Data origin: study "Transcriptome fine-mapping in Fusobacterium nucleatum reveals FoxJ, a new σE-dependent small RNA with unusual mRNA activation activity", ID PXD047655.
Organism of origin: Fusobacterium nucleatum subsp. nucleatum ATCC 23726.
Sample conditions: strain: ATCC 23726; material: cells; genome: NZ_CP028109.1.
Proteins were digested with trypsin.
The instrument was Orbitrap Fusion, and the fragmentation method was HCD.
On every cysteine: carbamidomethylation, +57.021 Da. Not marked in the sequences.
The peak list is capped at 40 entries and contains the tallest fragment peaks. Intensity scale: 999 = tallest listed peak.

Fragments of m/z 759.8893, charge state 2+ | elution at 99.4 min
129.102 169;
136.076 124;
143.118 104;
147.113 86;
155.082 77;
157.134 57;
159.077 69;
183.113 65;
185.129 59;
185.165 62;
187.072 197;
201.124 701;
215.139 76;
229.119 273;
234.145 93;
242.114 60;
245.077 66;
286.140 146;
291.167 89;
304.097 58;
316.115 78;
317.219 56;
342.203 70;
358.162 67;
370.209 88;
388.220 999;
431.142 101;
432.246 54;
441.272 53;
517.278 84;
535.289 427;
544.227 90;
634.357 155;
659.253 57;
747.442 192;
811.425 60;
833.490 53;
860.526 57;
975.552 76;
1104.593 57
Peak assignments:
388.220,y4
201.124,a2
535.289,y5
229.119,b2
187.072,int(GE)
747.442,y7
129.102,y1-H2O
634.357,y6
286.140,b3
431.142,int(GEED)
234.145,y2
544.227,b5
291.167,y3
370.209,y4-H2O
147.113,y1
517.278,y5-H2O
316.115,int(GEE)
155.082,int(PG)
975.552,y9
342.203,int(DII)
159.077,int(GE-CO)
358.162,int(EDI)
245.077,int(ED)
242.114,int(PGS)
659.253,b6
1104.593,y10
860.526,y8
441.272,int(DIIV)
Proposed peptide: DLGEEDIIVFPGSK
Conf.: 0.99
Monoisotopic mass: 1517.7613 Da; Bonds covered: 12 of 13; Protein's organism: Fusobacterium nucleatum; Precursor neutral mass: 1517.764 Da